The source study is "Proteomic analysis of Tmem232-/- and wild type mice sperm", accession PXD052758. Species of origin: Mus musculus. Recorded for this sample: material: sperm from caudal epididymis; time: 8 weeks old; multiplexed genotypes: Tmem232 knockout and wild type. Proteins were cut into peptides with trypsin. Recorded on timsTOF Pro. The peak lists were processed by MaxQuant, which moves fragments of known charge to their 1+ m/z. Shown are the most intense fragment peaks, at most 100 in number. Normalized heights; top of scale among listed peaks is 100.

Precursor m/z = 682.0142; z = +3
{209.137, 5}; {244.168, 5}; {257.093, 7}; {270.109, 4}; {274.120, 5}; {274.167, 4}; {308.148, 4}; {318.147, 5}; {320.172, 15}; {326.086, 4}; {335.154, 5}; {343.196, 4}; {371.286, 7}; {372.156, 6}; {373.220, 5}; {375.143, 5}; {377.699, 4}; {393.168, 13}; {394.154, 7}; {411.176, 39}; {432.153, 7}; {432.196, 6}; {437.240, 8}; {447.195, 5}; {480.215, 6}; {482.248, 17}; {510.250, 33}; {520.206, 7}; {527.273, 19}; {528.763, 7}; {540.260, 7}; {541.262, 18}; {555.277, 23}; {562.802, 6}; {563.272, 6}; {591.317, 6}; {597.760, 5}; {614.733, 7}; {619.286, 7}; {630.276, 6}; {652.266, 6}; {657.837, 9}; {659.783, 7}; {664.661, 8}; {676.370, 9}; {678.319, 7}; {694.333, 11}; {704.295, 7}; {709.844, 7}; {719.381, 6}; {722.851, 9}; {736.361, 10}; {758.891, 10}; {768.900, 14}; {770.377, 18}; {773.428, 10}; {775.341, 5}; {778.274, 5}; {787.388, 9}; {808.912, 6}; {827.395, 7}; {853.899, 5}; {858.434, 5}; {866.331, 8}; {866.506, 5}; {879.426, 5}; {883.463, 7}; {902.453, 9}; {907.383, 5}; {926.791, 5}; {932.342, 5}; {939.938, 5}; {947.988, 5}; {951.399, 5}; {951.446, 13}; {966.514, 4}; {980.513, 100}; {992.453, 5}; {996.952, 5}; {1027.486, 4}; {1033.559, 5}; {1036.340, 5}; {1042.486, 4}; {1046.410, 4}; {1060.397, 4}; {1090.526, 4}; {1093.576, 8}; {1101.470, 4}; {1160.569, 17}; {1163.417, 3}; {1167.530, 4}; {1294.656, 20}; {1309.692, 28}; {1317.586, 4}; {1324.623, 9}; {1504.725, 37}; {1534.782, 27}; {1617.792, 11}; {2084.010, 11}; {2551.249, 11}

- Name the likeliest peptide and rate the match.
  LC[Carbamidomethyl]HVPSGEALPLDHTLER
Confidence: firm

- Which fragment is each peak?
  {"y8": 980.513, "b3": 411.176, "b4": 510.250, "y14": 1534.782, "PSGEAL internal": 555.277, "y6": 770.377, "y8-NH3 2+": 482.248, "b3-H2O": 393.168, "b9": 951.446, "b6": 694.333, "y14-H2O 2+": 758.891, "y7": 883.463, "y15-NH3 2+": 808.912, "b2": 274.120}